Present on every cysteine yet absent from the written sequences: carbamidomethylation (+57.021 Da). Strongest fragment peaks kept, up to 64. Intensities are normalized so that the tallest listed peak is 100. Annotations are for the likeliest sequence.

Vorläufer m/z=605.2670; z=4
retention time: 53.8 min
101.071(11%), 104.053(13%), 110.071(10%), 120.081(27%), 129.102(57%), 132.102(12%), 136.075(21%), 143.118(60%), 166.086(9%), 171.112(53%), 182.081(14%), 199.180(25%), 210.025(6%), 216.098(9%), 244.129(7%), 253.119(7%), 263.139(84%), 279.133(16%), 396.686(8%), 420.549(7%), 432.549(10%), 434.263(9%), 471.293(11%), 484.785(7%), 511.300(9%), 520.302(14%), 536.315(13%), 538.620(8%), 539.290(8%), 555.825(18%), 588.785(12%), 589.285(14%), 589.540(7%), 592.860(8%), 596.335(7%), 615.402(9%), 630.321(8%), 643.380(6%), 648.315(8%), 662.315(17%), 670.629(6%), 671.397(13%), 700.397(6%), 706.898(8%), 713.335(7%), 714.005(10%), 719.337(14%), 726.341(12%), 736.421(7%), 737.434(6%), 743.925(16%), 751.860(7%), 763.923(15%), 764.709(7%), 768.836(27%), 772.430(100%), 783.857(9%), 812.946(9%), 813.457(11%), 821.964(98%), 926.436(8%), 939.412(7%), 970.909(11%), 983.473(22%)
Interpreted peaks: y1+ +F (166.09); y2+ +P (263.14); b9++ (588.79); b10++ +F (662.32); b11++ +Q (726.34); b12++ +D (783.86); b16++ (970.91); Imm-Q (101.07); Imm-M (104.05); Imm-F (120.08); b9++ M+1 (589.29)
What it could be: {"RRCKLEEM(+15.99)GFQDSDGDSQPF": 0.90}
Mods: oxidation on M8 | Elemental formula: C99H152N30O37S2 | Theoretical neutral mass: 2417.0376 Da | Precursor mass error: +0.5 ppm | Protein: Septin-8 (SEPTIN8, Q92599) | Species: Homo sapiens | Observed mass: 2417.039 Da | Stretches of unproven order: R1-G9, S13-D16, S17-Q18

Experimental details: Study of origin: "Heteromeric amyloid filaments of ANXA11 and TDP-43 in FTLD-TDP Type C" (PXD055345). The sample derives from Homo sapiens. Sample conditions: material: prefrontal cortex, sarkosyl-insoluble filament extract; clinical group: FTLD-TDP type C; extract: sarkosyl-insoluble, chymotrypsin digest; fraction: 4. The proteins were cleaved with chymotrypsin. MS2 spectra: HCD, acquired on Q Exactive Plus.